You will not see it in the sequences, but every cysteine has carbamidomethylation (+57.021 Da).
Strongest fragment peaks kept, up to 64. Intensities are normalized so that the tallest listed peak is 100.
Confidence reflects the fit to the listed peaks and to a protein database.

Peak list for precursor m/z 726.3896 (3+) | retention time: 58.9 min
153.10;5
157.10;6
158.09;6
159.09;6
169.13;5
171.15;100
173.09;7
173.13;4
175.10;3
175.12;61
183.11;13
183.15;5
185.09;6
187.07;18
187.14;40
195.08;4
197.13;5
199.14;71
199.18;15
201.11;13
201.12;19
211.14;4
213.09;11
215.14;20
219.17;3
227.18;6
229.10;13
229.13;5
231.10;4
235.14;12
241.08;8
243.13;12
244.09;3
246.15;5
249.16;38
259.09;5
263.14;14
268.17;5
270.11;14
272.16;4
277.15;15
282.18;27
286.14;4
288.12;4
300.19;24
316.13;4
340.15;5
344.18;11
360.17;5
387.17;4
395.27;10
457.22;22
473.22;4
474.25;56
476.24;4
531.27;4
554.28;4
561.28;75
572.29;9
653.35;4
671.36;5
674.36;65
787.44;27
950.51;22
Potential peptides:
  VVTIEEVGETAVYLLSPMAR [0.99]
PTMs: none; Precursor mass error: +0.9 ppm; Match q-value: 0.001; From protein: Enoyl-[acyl-carrier-protein] reductase [NADH] (fabI, A0A3G8M8Y2); Protein positions: 229-248; Measured neutral mass: 2176.147 Da; Residues the ladder does not order: I4-E6, V7-V12, P17-M18
Marked peaks:
153.10;5 "?"
157.10;6 "int VG"
158.09;6 "y(1)-NH3"
159.09;6 "?"
169.13;5 "?"
171.15;100 "a(2)"
173.09;7 "int TA"
173.13;4 "int VT-CO"
175.10;3 "?"
175.12;61 "y(1)"
183.11;13 "int VT-H2O"
183.15;5 "?"
185.09;6 "int SP"
187.07;18 "int GE"
187.14;40 "int TI-CO"
195.08;4 "?"
197.13;5 "int TI-H2O"
199.14;71 "b(2)"
199.18;15 "int LL-CO"
201.11;13 "int PM-CO"
201.12;19 "int VT"
211.14;4 "?"
213.09;11 "int ET-H2O"
215.14;20 "int TI"
219.17;3 "?"
227.18;6 "int LL"
229.10;13 "int PM"
229.13;5 "y(2)-NH3"
231.10;4 "int ET"
235.14;12 "int VY-CO"
241.08;8 "int EE-H2O"
243.13;12 "int IE"
244.09;3 "?"
246.15;5 "y(2)"
249.16;38 "int YL-CO"
259.09;5 "int EE"
263.14;14 "int VY"
268.17;5 "?"
270.11;14 "int GET-H2O"
272.16;4 "int TAV"
277.15;15 "int YL"
282.18;27 "b(3)-H2O"
286.14;4 "int EVG"
288.12;4 "int GET"
300.19;24 "b(3)"
316.13;4 "int SPM"
340.15;5 "?"
344.18;11 "int TIE"
360.17;5 "y(3)-NH3"
387.17;4 "?"
395.27;10 "b(4)-H2O"
457.22;22 "y(4)-NH3"
473.22;4 "int TIEE"
474.25;56 "y(4)"
476.24;4 "?"
531.27;4 "?"
554.28;4 "?"
561.28;75 "y(5)"
572.29;9 "?"
653.35;4 "b(6)-H2O"
671.36;5 "b(6)"
674.36;65 "y(6)"
787.44;27 "y(7)"
950.51;22 "y(8)"

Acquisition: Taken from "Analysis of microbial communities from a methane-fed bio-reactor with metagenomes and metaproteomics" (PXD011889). Recorded for this sample: organism: bioreactor microbial community (Methylocystis, Pseudoxanthomonas, Meiothermus); treatment: methane with selenate as electron acceptor. The protease used was trypsin. How were the spectra acquired? On Q Exactive Plus, using HCD.